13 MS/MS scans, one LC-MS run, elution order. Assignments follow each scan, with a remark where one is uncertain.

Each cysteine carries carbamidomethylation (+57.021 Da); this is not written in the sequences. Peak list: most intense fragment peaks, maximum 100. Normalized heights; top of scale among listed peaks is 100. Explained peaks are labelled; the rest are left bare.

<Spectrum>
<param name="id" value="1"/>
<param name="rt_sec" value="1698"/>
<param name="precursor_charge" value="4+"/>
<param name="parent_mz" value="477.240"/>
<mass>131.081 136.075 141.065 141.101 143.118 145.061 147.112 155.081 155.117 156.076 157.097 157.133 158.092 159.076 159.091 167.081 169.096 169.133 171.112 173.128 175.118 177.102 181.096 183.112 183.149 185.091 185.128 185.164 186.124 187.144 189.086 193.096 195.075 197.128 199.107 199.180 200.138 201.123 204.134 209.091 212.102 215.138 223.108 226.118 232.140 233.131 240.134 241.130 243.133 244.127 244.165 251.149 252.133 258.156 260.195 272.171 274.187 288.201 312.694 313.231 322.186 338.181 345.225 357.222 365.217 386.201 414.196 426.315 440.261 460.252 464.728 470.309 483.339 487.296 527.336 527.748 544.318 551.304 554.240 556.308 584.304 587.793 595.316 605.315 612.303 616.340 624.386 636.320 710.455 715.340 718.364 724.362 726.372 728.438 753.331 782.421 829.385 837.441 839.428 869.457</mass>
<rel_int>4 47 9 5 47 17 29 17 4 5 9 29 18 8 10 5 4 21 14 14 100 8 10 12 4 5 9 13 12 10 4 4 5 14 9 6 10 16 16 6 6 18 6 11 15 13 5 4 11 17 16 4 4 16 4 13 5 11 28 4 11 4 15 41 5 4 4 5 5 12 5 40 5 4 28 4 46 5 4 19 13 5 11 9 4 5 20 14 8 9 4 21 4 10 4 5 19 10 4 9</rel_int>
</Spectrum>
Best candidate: no confident match

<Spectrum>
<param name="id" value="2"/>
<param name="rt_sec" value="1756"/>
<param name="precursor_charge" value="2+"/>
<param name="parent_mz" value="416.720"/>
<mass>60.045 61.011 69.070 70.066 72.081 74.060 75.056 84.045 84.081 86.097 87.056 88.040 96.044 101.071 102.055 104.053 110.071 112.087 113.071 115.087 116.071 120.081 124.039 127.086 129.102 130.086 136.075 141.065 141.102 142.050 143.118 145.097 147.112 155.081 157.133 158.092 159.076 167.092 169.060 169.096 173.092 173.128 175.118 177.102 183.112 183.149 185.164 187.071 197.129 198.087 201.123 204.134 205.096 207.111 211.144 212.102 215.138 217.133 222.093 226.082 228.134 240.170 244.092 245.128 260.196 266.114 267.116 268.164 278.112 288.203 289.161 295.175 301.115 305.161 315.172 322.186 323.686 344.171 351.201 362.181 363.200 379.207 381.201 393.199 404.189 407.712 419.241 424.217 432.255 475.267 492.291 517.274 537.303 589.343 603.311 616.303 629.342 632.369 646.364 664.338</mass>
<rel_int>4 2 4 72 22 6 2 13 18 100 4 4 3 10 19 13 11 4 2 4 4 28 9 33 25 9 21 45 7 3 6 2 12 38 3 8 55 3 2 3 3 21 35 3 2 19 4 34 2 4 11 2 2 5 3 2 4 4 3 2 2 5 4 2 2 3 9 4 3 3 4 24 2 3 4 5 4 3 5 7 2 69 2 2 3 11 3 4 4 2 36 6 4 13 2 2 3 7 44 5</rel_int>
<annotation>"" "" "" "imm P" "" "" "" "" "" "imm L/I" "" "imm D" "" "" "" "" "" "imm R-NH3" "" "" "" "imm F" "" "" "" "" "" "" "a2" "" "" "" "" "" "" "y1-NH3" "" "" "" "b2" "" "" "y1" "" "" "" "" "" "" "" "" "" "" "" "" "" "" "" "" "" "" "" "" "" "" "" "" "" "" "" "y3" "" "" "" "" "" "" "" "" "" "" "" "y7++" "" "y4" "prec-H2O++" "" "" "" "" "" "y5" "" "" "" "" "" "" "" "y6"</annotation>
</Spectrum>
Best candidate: APFLDGGR - favoured, 70%

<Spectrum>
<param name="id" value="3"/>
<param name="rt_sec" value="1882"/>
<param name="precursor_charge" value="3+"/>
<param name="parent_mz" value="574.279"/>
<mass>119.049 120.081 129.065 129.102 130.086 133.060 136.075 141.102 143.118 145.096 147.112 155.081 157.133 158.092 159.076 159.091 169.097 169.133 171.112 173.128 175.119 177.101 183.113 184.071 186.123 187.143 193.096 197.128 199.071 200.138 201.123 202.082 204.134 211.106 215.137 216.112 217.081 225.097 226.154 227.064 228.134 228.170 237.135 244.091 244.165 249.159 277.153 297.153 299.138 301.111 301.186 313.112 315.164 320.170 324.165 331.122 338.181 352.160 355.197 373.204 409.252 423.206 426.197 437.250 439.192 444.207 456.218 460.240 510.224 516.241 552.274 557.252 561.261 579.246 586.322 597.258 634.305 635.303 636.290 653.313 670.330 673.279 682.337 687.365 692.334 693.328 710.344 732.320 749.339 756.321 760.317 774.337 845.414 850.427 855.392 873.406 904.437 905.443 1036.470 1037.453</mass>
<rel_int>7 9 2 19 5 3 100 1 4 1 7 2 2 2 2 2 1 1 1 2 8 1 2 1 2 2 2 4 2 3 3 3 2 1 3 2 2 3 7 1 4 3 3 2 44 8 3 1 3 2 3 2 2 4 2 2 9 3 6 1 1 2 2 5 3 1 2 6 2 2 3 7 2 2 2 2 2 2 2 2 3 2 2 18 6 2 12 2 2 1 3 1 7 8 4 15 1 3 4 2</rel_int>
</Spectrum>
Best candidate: not identified

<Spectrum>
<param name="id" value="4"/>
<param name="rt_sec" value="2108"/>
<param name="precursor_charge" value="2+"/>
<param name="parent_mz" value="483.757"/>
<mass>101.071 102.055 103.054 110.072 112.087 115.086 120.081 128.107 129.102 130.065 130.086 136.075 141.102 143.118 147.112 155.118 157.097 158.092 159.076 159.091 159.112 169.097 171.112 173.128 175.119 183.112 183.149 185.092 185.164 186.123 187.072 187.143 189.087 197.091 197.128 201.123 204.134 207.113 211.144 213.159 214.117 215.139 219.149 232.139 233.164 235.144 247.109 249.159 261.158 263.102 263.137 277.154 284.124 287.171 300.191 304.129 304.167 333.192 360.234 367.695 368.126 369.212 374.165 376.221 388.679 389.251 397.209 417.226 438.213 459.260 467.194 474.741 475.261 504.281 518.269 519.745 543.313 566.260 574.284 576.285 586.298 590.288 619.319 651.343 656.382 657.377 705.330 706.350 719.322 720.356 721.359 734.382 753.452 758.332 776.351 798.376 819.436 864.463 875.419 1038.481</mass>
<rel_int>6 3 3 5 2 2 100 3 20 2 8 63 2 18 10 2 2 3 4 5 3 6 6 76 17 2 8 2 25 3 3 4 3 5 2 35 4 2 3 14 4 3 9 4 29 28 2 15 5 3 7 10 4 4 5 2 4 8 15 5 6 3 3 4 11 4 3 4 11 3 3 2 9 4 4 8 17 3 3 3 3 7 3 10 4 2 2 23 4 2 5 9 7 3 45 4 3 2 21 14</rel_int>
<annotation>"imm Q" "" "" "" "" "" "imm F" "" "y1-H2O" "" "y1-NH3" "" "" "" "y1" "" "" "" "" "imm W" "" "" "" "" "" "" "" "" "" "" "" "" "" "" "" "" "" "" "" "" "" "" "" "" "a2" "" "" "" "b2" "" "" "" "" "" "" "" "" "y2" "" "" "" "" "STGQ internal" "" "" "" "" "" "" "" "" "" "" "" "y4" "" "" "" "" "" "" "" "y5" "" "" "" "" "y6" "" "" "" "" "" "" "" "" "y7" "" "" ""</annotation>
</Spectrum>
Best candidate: FLSTGQWK - probable, 90%
Bonds covered: 6 of 7
Source protein: Sugar phosphate phosphatase (PTTT1_LOCUS47000, A0A8J9XBU4)

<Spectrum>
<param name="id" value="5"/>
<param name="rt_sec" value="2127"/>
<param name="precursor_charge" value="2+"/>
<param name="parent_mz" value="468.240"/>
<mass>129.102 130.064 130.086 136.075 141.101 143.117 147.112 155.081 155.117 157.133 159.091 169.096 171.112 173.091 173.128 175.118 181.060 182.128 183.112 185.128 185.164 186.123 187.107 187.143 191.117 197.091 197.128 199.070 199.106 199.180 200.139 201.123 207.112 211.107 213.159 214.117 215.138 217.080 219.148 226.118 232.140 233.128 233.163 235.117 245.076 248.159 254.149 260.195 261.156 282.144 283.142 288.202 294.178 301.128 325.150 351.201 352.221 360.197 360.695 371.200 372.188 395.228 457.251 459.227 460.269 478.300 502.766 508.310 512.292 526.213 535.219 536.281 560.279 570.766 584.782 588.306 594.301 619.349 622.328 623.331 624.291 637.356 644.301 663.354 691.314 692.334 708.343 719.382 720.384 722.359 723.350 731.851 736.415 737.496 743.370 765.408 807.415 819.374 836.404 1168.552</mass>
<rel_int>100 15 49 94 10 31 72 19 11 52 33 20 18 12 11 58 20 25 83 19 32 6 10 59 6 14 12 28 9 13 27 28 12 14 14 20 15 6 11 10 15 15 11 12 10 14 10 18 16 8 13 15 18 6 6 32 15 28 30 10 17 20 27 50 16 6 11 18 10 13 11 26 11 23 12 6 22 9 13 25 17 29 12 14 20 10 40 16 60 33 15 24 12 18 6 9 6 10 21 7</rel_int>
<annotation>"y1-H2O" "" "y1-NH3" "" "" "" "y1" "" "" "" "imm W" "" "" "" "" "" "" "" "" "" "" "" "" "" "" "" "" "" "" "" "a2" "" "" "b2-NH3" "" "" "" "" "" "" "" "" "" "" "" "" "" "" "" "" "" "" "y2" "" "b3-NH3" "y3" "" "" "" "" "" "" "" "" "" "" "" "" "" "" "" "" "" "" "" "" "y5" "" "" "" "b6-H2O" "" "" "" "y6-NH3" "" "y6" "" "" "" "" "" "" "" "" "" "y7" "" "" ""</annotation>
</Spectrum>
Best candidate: QVNGWGFK - probable, 95%
Bonds covered: 6 of 7
Likely also present: EAVEIFTK, 2+, precursor 468.76. Ions: 248.159 [y2]; 395.228 [y3]; 508.310 [y4]; 637.356 [y5]; 736.415 [y6]

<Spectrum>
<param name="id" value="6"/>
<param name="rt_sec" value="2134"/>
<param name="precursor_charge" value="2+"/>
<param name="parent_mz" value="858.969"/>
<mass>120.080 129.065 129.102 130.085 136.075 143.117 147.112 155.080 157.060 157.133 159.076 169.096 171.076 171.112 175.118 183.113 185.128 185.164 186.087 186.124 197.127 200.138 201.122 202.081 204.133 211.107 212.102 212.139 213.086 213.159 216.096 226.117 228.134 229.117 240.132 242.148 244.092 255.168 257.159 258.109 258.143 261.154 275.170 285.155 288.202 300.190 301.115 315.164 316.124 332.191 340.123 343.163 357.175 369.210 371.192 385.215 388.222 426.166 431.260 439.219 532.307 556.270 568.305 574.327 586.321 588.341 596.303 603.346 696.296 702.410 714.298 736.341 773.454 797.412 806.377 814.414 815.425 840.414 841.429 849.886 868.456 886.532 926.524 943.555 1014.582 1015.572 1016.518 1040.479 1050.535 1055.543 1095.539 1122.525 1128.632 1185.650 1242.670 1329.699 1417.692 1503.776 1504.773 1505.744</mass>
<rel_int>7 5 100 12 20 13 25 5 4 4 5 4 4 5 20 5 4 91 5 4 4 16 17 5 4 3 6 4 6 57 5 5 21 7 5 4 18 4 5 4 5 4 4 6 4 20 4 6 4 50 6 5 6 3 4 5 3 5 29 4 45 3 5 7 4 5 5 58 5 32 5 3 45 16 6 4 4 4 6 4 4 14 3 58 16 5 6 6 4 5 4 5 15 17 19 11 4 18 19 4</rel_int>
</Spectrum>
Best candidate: no peptide assigned

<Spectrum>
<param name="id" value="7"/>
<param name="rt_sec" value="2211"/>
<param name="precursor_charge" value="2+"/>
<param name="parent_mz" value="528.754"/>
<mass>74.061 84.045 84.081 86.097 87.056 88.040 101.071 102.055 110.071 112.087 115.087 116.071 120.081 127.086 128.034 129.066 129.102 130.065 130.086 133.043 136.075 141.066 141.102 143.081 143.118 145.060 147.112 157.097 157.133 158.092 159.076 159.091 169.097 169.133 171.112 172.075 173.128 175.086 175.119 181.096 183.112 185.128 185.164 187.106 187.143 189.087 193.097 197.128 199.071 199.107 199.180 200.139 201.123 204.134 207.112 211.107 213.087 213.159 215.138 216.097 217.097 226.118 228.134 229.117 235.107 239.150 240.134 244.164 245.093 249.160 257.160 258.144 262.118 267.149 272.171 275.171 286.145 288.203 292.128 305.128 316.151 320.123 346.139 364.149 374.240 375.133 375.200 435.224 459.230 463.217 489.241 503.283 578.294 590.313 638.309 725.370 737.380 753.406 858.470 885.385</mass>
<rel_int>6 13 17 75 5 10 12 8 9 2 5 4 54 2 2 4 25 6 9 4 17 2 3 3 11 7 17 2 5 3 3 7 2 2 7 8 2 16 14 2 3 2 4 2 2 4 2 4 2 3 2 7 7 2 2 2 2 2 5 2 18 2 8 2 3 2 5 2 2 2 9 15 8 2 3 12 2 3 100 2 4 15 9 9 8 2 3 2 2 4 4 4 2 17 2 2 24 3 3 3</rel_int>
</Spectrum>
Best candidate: no reliable match

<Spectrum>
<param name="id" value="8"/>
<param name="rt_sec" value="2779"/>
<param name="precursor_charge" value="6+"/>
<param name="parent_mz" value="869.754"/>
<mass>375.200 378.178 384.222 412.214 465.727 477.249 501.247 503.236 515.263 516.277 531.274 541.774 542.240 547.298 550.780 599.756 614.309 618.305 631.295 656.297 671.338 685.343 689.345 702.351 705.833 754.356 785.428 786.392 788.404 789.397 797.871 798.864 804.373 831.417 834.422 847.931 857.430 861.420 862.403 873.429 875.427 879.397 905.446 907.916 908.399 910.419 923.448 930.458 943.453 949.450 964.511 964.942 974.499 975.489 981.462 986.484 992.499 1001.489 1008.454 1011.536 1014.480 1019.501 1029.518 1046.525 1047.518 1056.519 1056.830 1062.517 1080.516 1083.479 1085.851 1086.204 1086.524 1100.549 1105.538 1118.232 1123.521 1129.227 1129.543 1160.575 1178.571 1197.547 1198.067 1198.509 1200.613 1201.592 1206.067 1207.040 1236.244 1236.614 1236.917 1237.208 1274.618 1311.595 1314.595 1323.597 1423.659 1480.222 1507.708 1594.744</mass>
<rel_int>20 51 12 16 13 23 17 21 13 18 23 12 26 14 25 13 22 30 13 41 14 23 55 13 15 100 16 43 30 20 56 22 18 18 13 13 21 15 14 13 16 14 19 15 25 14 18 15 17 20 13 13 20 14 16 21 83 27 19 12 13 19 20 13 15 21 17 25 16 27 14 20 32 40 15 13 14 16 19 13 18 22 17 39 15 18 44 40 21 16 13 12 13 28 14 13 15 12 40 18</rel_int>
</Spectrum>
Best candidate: no reliable match

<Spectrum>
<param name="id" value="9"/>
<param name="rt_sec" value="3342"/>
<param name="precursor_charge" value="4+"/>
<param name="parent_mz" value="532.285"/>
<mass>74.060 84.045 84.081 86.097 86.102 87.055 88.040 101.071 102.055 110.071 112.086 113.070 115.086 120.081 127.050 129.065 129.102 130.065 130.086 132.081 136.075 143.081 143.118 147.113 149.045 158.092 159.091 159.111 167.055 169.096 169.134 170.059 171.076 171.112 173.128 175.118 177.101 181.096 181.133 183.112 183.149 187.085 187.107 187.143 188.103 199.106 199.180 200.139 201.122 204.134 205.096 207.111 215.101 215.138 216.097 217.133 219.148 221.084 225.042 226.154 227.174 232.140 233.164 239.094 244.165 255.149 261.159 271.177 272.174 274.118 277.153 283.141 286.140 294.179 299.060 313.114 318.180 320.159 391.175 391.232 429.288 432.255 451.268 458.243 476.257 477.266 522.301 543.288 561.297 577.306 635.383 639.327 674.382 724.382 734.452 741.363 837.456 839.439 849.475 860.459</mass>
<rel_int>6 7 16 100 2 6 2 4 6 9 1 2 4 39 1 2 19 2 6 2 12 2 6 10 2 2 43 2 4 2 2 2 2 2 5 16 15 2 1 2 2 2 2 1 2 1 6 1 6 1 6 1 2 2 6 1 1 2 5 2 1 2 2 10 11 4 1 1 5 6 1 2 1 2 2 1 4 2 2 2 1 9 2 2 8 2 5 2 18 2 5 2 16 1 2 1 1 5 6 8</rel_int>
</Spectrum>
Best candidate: no reliable match

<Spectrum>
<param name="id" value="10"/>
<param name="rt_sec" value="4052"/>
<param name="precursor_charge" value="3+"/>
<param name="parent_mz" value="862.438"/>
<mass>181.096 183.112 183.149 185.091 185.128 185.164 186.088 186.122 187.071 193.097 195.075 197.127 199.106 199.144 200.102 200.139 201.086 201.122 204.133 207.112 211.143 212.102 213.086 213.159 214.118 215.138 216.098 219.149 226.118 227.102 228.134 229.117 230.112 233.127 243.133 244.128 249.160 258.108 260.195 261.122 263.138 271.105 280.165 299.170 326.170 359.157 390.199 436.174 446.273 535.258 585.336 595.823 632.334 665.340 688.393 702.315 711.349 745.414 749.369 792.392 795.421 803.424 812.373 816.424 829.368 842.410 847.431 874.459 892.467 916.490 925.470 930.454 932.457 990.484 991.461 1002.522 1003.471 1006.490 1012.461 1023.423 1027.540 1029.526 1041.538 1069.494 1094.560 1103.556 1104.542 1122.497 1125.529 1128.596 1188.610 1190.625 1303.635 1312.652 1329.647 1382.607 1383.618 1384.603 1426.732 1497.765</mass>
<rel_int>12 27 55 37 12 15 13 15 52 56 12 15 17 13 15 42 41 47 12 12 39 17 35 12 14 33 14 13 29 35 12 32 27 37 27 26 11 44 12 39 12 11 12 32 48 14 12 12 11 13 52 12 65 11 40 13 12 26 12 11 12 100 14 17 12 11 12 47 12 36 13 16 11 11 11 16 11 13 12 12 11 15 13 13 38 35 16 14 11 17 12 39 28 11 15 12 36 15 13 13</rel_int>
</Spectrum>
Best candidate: unassigned

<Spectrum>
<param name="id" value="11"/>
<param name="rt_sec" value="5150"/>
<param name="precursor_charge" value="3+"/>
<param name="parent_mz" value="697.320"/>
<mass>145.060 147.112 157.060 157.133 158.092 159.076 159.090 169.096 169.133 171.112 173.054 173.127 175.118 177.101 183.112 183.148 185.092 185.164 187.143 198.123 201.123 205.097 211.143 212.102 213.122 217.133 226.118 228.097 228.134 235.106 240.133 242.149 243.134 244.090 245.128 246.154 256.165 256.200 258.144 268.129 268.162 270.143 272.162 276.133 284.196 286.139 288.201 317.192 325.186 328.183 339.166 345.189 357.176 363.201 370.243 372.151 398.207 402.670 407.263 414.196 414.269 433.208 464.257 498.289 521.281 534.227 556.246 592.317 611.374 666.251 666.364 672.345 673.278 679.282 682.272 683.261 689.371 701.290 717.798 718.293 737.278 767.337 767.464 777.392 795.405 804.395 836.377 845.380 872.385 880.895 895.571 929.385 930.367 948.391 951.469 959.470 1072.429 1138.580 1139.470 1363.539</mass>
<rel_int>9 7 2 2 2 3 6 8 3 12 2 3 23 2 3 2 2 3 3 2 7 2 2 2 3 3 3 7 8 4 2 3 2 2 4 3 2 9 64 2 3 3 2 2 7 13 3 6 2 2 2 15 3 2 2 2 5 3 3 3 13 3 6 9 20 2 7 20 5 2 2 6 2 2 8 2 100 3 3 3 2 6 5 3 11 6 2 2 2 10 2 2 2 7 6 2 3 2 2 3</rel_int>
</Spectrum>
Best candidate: no peptide assigned

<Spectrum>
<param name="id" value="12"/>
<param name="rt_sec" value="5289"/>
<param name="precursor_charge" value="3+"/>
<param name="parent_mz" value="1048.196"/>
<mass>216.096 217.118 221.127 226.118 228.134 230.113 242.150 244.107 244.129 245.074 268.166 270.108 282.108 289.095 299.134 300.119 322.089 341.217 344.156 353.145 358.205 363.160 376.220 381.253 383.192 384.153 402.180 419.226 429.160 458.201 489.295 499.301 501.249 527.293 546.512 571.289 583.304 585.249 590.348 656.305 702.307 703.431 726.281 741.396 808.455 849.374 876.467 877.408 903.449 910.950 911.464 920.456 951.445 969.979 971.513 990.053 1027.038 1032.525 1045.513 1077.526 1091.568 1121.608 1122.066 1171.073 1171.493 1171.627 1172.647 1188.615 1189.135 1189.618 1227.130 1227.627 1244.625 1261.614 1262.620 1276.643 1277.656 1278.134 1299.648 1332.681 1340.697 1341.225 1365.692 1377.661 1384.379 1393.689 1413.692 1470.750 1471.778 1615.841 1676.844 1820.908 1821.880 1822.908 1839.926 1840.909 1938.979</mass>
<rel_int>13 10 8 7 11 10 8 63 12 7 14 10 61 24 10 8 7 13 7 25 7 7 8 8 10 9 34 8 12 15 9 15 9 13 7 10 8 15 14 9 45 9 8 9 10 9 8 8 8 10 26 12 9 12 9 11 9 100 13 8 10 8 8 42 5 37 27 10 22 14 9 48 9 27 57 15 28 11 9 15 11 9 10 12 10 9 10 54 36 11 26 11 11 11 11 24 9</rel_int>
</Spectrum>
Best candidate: no reliable match

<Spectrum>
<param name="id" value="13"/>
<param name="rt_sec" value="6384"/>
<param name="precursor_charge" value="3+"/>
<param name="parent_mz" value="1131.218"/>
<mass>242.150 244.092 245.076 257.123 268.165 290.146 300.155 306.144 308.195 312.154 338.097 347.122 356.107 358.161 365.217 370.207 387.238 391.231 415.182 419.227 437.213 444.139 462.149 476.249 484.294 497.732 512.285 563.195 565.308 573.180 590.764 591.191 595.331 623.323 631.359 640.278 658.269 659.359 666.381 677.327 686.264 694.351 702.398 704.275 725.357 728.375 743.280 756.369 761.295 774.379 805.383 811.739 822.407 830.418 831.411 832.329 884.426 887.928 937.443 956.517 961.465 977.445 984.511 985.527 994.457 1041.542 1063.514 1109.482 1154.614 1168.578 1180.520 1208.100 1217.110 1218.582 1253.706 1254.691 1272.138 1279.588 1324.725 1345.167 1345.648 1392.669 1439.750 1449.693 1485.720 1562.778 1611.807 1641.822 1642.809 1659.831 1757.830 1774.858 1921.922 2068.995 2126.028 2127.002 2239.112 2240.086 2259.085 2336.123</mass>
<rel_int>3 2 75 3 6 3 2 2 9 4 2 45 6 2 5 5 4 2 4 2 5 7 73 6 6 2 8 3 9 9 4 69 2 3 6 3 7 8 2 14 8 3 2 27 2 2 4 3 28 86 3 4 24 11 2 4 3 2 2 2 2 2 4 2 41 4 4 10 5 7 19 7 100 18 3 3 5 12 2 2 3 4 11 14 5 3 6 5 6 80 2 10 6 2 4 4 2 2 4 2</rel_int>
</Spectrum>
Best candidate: unassigned

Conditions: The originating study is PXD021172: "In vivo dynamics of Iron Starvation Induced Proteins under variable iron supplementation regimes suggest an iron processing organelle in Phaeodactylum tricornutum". Organism of origin: Phaeodactylum tricornutum. Recorded for this sample: material: cells. Digestion protease: trypsin. Acquisition was done on Q Exactive Plus.